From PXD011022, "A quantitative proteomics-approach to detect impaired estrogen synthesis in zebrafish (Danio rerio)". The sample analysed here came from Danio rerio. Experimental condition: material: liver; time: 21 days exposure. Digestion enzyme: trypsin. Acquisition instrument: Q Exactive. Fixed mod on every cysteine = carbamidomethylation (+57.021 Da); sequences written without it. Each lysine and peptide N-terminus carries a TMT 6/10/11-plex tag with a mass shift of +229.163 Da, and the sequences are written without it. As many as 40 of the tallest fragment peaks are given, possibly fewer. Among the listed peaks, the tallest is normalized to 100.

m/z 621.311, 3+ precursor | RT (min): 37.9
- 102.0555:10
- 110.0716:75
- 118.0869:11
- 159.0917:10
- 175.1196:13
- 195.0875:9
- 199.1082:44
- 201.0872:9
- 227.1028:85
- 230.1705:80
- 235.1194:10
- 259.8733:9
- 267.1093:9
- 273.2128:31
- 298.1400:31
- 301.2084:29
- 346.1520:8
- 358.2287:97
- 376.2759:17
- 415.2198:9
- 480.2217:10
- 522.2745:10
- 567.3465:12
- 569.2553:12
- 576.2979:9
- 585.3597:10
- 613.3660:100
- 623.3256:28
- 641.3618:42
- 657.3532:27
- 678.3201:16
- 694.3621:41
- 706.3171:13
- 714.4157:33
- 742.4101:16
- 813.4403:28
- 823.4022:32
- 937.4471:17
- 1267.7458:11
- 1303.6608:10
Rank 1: AGPWTPEAAAEHPEAV 0.85
PTMs: only the fixed ones | Intensity explained: 58% | Backbone bonds with an ion: 7 of 15 | Protein: Betaine--homocysteine S-methyltransferase 1 (bhmt, Q32LQ4)
Fragment ions: 102.06 = imm E, 110.07 = imm H, 118.09 = y1, 159.09 = imm W, 230.17 = tag ion, 273.21 = a1, 298.14 = internal PEA, 301.21 = b1, 358.23 = b2, 415.22 = y4, 569.26 = internal PEAAAE, 613.37 = a4, 641.36 = b4, 714.42 = a5, 742.41 = b5, 823.40 = y8